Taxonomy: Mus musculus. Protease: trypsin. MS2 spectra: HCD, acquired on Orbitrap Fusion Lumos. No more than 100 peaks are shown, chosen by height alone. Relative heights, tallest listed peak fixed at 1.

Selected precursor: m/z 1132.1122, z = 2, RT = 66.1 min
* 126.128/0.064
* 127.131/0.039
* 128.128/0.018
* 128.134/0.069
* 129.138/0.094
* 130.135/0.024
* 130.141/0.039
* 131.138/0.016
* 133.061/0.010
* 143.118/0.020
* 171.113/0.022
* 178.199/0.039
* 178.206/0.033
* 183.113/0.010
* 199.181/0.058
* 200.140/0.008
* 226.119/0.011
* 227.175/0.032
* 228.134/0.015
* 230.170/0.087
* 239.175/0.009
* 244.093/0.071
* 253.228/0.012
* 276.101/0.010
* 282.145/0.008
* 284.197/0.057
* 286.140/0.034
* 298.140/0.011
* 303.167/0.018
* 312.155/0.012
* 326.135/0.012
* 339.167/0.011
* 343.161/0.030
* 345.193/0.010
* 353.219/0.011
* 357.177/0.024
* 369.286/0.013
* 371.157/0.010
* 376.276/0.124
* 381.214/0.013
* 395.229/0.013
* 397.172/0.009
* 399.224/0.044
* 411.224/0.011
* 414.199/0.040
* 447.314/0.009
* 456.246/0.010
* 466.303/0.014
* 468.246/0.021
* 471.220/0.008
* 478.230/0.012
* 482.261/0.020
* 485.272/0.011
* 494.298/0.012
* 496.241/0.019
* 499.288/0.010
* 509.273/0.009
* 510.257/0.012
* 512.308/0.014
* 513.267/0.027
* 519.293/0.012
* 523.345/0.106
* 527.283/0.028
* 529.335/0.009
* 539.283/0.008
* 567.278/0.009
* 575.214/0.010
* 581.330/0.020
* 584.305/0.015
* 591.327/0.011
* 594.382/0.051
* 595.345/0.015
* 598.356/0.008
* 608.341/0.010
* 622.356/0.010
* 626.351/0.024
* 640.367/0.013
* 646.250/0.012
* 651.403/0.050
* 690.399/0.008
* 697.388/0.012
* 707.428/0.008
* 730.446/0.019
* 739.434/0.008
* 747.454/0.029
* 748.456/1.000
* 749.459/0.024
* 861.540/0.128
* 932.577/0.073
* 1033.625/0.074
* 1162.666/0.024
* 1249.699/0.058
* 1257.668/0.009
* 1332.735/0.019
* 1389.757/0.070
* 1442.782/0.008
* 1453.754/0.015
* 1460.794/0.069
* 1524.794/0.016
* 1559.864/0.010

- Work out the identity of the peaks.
  376.276 y1 +K(+229.16), 523.345 y2 +F, 594.382 y3 +A, 651.403 y4 +G, 748.456 y5 +P, 861.540 y6 +L, 932.577 y7 +A, 1033.625 y8 +T, 1162.666 y9 +E, 1249.699 y10 +S, 1453.754 y12 +GM(+15.99), 1524.794 y13 +A, 227.175 b2 +II, 284.197 b3 +G, 512.308 b5 +LD, 640.367 b6 +Q, 739.434 b7 +V, 1332.735 y11-CH4SO, 1389.757 y12-CH4SO, 1460.794 y13-CH4SO, 1559.864 y14-CH4SO, 494.298 b5-H2O, 622.356 b6-H2O, 199.181 a2, 143.118 int(IG-CO), 171.113 int(IG), 200.140 int(QV-CO), 226.119 int(PGA), 228.134 int(QV), 244.093 int(DQ), 276.101 int(AGM(+15.99)), 286.140 int(GLD), 343.161 int(DQV), 357.177 int(LDQ), 399.224 int(IGLD), 414.199 int(GLDQ), 456.246 int(LDQV), 230.170 whole tag, 126.128 tag reporter, 127.131 tag reporter, 128.128 tag reporter, 128.134 tag reporter, 129.138 tag reporter, 130.135 tag reporter, 130.141 tag reporter, 131.138 tag reporter, 749.459 y5 13C

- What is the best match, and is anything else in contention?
  IIGLDQVAGM(+15.99)SETALPGAFK(+229.16) - 0.95

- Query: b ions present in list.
  b2, b3, b5, b6 and b7.

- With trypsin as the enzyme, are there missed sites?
  Missed cleavages: none.